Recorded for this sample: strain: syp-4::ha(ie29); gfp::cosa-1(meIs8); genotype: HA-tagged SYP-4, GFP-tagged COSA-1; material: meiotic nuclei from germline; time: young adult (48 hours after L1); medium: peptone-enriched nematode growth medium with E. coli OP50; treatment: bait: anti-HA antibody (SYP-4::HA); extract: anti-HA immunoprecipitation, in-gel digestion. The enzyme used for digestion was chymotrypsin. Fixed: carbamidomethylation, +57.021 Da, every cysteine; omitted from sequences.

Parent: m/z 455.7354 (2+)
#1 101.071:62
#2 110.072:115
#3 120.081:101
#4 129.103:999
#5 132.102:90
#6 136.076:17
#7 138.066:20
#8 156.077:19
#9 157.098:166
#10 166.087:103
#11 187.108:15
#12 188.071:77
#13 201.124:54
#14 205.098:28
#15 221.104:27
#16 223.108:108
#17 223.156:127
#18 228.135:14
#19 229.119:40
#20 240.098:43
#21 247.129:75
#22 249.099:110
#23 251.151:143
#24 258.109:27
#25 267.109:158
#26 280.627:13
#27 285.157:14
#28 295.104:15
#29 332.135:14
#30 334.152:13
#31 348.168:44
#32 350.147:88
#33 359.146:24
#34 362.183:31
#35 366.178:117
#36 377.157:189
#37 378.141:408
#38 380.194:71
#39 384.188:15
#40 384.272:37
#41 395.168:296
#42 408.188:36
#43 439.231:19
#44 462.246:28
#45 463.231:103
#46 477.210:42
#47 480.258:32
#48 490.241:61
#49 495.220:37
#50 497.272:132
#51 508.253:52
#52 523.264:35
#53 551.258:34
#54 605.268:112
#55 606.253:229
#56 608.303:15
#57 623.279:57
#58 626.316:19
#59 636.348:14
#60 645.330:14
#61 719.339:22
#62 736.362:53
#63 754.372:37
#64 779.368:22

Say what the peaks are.
132.102 -> y(1) | 247.129 -> y(2) | 497.272 -> y(4) | 626.316 -> y(5) | 754.372 -> y(6) | 157.098 -> b(2) | 285.157 -> b(3) | 551.258 -> b(5) | 779.368 -> b(7) | 229.119 -> y(2)-H2O | 608.303 -> y(5)-H2O | 736.362 -> y(6)-H2O | 129.103 -> a(2) | 523.264 -> a(5) | 362.183 -> int(EHI-H2O) | 366.178 -> int(HID) | 377.157 -> int(QEH-H2O) | 380.194 -> int(EHI) | 395.168 -> int(QEH) | 495.220 -> int(EHID) | 508.253 -> int(QEHI) | 101.071 -> imm(Q) | 110.072 -> imm(H)

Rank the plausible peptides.
GVQEHIDL
Confidence: very strong, 99%